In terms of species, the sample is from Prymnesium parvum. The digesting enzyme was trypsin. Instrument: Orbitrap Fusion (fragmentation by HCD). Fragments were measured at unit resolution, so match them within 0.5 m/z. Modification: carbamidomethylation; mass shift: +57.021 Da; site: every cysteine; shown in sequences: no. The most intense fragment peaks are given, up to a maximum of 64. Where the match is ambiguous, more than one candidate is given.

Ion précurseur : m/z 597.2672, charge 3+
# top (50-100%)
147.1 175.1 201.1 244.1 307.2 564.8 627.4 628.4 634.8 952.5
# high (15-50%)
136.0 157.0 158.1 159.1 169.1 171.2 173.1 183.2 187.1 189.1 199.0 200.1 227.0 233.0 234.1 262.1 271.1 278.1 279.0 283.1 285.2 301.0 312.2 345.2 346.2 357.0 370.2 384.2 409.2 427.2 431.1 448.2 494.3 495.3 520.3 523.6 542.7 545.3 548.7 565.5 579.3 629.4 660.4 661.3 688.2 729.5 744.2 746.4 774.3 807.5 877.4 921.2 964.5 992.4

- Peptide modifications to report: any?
  Yes, oxidation on M3.

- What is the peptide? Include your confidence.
  #1 CTM[+15.9949]IATGQHNDAVAER: 0.99

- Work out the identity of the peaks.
    175.1 y1
  634.8 y12++
  244.1 b2-H2O
  409.2 b3
  545.3 y5
  262.1 b2
  660.4 y6
  774.3 y7
  548.7 y10++
  520.3 y9++
  158.1 y1-NH3

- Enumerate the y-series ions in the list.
  y1, y5, y6, y7, y9, y10 and y12.

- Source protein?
  Uncharacterized protein (AB1Y20_020727, A0AB34JUF9), residues 354 to 369.